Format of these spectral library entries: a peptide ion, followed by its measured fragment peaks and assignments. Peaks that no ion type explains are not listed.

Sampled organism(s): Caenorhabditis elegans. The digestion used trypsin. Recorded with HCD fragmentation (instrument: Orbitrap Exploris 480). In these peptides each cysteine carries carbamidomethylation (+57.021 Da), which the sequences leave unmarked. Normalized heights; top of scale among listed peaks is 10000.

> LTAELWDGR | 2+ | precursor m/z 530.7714
```
[175.1182:3580] "y1"
[187.1427:6631] "a2"
[197.1268:3256] "b2-H2O"
[201.0859:1721] "int(AE)"
[215.1384:3330] "b2"
[232.1398:4840] "y2"
[268.1640:1620] "b3-H2O"
[533.2439:3687] "y4"
[646.3298:5759] "y5"
[775.3683:3979] "y6"
[846.4049:10000] "y7"
[947.4581:4201] "y8"
```
ID confidence: high

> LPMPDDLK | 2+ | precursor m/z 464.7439
```
[129.1019:3667] "y1-H2O"
[130.0861:1219] "y1-NH3"
[147.1120:2786] "y1"
[183.1487:1964] "a2"
[201.1040:3491] "int(PM-CO)"
[211.1431:1958] "b2"
[229.0998:2517] "int(PM)"
[260.1957:4163] "y2"
[328.1147:3564] "int(PDD)"
[408.2016:3181] "y7²⁺"
[441.1971:1016] "int(PDDL)"
[587.3015:10000] "y5"
[718.3346:3538] "y6"
[815.3866:3450] "y7"
```
ID confidence: very high

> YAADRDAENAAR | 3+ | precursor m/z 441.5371
```
[136.0749:10000] "imm Y"
[158.0916:249] "y1-NH3"
[175.1176:1110] "y1"
[207.1116:3096] "a2"
[229.1283:231] "y2-NH3"
[235.1059:828] "b2"
[246.1550:198] "y2"
[317.1923:243] "y3"
[431.2319:672] "y4"
[443.2139:184] "y8-NH3²⁺"
[451.7213:1061] "y8²⁺"
[509.2375:721] "y9²⁺"
[535.7516:245] "y10-H2O²⁺"
[536.2426:240] "y10-NH3²⁺"
[544.7543:7764] "y10²⁺"
[560.2707:246] "y5"
[571.2675:217] "y11-H2O²⁺"
[571.7600:413] "y11-NH3²⁺"
[580.2726:8447] "y11²⁺"
[631.3159:498] "y6"
[729.3193:189] "y7-NH3"
[746.3388:431] "y7"
```
ID confidence: high

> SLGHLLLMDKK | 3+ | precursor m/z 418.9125
```
[129.1018:3176] "y1-H2O"
[130.0852:1453] "y1-NH3"
[147.1122:3018] "y1"
[173.1274:10000] "a2"
[183.1118:1403] "b2-H2O"
[195.0871:3525] "int(GH)"
[201.1230:1490] "b2"
[257.1961:1092] "y2-H2O"
[275.2079:3350] "y2"
[308.1716:2524] "int(LGH)"
[521.2697:2056] "y4"
[527.8011:2646] "y9²⁺"
[621.3688:2167] "b6"
[634.3623:1791] "y5"
[747.4373:1578] "y6"
```
ID confidence: very high

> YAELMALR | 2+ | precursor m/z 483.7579
```
[136.0751:10000] "imm Y"
[175.1182:1562] "y1"
[207.1118:2598] "a2"
[235.1067:1743] "b2"
[314.1678:373] "int(AEL)"
[359.2402:449] "y3"
[364.1490:485] "b3"
[490.2767:1761] "y4"
[603.3604:1621] "y5"
[732.4031:2959] "y6"
[803.4375:1920] "y7"
```
ID confidence: very high

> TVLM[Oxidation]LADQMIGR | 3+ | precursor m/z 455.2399
```
[158.0915:3071] "y1-NH3"
[173.1275:8389] "a2"
[201.1224:4312] "b2"
[232.1386:6338] "y2"
[261.1256:5825] "int(LM[Oxidation])"
[345.2236:10000] "y3"
[461.2384:3762] "b4"
[476.2633:5625] "y4"
[587.2963:3625] "y5-NH3"
[719.3493:4114] "y6"
```
ID confidence: very high